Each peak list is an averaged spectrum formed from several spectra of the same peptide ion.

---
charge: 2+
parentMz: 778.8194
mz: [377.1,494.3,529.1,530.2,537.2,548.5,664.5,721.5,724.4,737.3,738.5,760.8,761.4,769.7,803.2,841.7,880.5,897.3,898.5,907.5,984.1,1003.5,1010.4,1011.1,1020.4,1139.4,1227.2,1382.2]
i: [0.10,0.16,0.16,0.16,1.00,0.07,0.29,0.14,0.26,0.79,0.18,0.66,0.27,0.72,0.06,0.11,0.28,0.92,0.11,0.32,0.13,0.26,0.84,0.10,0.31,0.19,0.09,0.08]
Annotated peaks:
  377.1 y3
  529.1 b5-H2O
  530.2 b5-NH3
  537.2 y4
  664.5 y11(2+)
  721.5 y12(2+)
  737.3 y6
  769.7 precursor-H2O(2+)
  803.2 b7-NH3
  897.3 y7
  907.5 b8
  1003.5 b9-NH3
  1010.4 y8
  1020.4 b9
  1139.4 y9
Call: DNTSELC[Carbamidomethyl]SLC[Carbamidomethyl]DSR
Confidence: 99%
Modified residues: carbamidomethylation on C7 and carbamidomethylation on C10
Backbone bonds with an ion: 9 of 12
Protein's organism: Schizosaccharomyces pombe

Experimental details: The sample was obtained from Schizosaccharomyces pombe. The technique used to fragment the peptides was CID. Low-resolution MS/MS; allow 0.5 m/z on fragment masses.